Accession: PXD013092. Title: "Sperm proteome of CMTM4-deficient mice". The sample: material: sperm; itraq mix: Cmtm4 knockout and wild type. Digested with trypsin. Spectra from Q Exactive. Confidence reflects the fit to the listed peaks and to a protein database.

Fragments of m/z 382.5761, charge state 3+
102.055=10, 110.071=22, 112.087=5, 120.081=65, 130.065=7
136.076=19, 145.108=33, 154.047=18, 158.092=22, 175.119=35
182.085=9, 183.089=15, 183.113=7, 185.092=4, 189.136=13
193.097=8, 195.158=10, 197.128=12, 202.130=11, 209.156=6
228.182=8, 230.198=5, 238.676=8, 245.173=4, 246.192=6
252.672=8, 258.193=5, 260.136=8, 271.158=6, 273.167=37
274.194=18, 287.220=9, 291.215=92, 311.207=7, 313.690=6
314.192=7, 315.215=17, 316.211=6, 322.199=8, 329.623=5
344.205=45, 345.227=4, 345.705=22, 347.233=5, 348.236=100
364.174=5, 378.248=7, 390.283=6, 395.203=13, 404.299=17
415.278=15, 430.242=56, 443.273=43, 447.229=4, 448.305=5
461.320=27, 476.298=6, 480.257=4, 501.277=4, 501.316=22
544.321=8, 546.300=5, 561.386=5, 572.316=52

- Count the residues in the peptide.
  Number of residues: 8.

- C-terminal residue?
  That is lysine (K).

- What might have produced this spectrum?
  [iTRAQ4plex]-QAVELLGK[iTRAQ4plex] (99%)

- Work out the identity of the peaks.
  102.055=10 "E immonium", 110.071=22 "none", 112.087=5 "none", 120.081=65 "none", 130.065=7 "none"
136.076=19 "none", 145.108=33 "whole tag", 154.047=18 "none", 158.092=22 "none", 175.119=35 "none"
182.085=9 "none", 183.089=15 "none", 183.113=7 "none", 185.092=4 "none", 189.136=13 "none"
193.097=8 "none", 195.158=10 "none", 197.128=12 "none", 202.130=11 "none", 209.156=6 "none"
228.182=8 "none", 230.198=5 "none", 238.676=8 "none", 245.173=4 "a1", 246.192=6 "none"
252.672=8 "none", 258.193=5 "none", 260.136=8 "none", 271.158=6 "none", 273.167=37 "b1"
274.194=18 "none", 287.220=9 "none", 291.215=92 "y1", 311.207=7 "none", 313.690=6 "none"
314.192=7 "none", 315.215=17 "none", 316.211=6 "a2", 322.199=8 "none", 329.623=5 "none"
344.205=45 "b2", 345.227=4 "none", 345.705=22 "none", 347.233=5 "none", 348.236=100 "y2"
364.174=5 "none", 378.248=7 "none", 390.283=6 "none", 395.203=13 "none", 404.299=17 "none"
415.278=15 "a3", 430.242=56 "none", 443.273=43 "b3", 447.229=4 "none", 448.305=5 "none"
461.320=27 "y3", 476.298=6 "none", 480.257=4 "none", 501.277=4 "none", 501.316=22 "none"
544.321=8 "a4", 546.300=5 "none", 561.386=5 "none", 572.316=52 "b4"

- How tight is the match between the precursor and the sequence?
  Calculation gives m/z 382.5759, hence an error of +0.5 ppm.

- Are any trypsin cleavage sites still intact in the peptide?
  Count: 0.